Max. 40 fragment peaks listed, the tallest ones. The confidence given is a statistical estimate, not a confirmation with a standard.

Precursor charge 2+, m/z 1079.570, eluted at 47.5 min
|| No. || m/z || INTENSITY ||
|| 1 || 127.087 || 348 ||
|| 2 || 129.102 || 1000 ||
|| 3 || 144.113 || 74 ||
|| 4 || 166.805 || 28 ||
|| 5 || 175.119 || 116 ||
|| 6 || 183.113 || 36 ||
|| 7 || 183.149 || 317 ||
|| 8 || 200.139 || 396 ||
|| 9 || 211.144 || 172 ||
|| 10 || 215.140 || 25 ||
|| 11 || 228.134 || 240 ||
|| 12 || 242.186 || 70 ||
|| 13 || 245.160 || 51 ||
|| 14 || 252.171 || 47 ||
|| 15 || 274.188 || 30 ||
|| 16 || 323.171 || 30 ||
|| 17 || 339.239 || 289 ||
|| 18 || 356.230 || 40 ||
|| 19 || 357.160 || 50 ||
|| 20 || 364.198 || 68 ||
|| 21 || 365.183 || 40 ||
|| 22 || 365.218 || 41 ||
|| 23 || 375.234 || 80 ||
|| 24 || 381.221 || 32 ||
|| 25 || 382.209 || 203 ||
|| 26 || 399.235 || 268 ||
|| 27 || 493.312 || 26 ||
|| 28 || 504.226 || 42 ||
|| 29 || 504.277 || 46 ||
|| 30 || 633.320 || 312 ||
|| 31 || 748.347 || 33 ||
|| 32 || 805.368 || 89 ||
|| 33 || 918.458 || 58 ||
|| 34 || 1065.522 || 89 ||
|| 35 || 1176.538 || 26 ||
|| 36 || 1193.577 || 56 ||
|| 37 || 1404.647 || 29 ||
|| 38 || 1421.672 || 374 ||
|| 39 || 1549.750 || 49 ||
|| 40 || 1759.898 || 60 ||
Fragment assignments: y(1) = 175.12, y(2) = 274.19, LKP internal = 339.24, PMQ internal = 357.16, y(3) = 375.23, b(3)-H2O = 381.22, b(3)-NH3 = 382.21, b(3) = 399.24, PMQF internal = 504.23, y(4) = 504.28, y(5) = 633.32, y(6) = 748.35, y(7) = 805.37, y(8) = 918.46, y(9) = 1065.52, y(10) = 1193.58, y(12)-NH3 = 1404.65, y(12) = 1421.67, y(15) = 1759.90
ID: [Carbamyl]-NLKPIKPMQFLGDEETVR [0.98]
Modified residues: carbamylation on the N-terminus; Elemental formula: C95H156N26O29S; Cleavages seen: 12 of 17; Species: Homo sapiens; Residues whose order the peaks leave open: N1-K3, P4-K6, P7-M8

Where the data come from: Sample from Homo sapiens. Experimental condition: clinical group: histologically normal; time: adult; material: monocytes; extract: basic reversed-phase peptide fractionation; method: basic reversed-phase fractionation, LTQ Orbitrap Velos; fraction: 20. The sample was digested using trypsin. Fragmentation = HCD.